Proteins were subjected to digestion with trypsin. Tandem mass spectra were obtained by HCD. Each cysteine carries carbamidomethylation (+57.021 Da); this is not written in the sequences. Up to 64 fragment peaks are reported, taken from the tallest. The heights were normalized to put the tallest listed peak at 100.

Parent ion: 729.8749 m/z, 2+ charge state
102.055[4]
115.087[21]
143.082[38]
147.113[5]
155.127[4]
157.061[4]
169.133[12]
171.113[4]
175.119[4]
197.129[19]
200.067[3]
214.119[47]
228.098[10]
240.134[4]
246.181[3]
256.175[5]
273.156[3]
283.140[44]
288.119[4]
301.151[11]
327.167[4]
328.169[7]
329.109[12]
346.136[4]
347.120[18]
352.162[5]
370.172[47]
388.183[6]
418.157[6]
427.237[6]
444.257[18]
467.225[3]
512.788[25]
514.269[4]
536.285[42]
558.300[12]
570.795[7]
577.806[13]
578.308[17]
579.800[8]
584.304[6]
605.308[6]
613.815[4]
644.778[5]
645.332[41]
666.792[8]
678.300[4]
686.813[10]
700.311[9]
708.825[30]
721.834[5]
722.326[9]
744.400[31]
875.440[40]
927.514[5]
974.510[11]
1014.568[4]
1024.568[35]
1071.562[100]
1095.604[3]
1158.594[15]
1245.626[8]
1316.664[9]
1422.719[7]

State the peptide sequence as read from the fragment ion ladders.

With a charge of 2+, the precursor at m/z 729.8749 amounts to 1457.735 Da as a neutral molecule.

For the y series, read from the C-terminus and start from water plus a proton (19.018):
y1 175.119: +156.101 = R
y(n) 444.257: +269.138 = a gap that this step does not resolve
y(n) 558.300: +114.043 = N
y(n) 645.332: +87.032 = S
y(n) 744.400: +99.068 = V
y(n) 875.440: +131.040 = M
y(n) 974.510: +99.070 = V
y(n) 1071.562: +97.052 = P
y(n) 1158.594: +87.032 = S
y(n) 1245.626: +87.032 = S
y(n) 1316.664: +71.038 = A
Going from the last y ion to the whole peptide (MH+): 142.08 = a gap consistent with A + A

The b series is read from the N-terminus and starts from a proton (1.007):
b(n) 143.082: +142.075 = a gap consistent with A + A
b(n) 214.119: +71.037 = A
b(n) 301.151: +87.032 = S
b(n) 388.183: +87.032 = S
b(n) 584.304: +196.121 = perhaps P + V (order unknown)

Combined: <gap 142.075>ASSPVMVSN<gap 269.138>R. These steps give only the mass of each gap.

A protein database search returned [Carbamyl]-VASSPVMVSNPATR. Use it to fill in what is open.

- [Carbamyl]-V: calculated 142.074, observed 142.075
- PAT: calculated 269.138, observed 269.138
Calculated mass 1457.730 Da; observed 1457.735 Da.

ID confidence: almost certain
Marked peaks:
115.087,a1
143.082,b1
169.133,internal PV-CO
175.119,y1
197.129,internal PV
214.119,b2
273.156,a3
283.140,b3-H2O
301.151,b3
328.169,internal PVM
370.172,b4-H2O
388.183,b4
427.237,internal PVMV
444.257,y4
467.225,b5-H2O
514.269,internal PVMVS
536.285,y10^2
558.300,y5
570.795,y11-H2O^2
579.800,y11^2
584.304,b6
645.332,y6
744.400,y7
875.440,y8
974.510,y9
1071.562,y10
1158.594,y11
1245.626,y12
1316.664,y13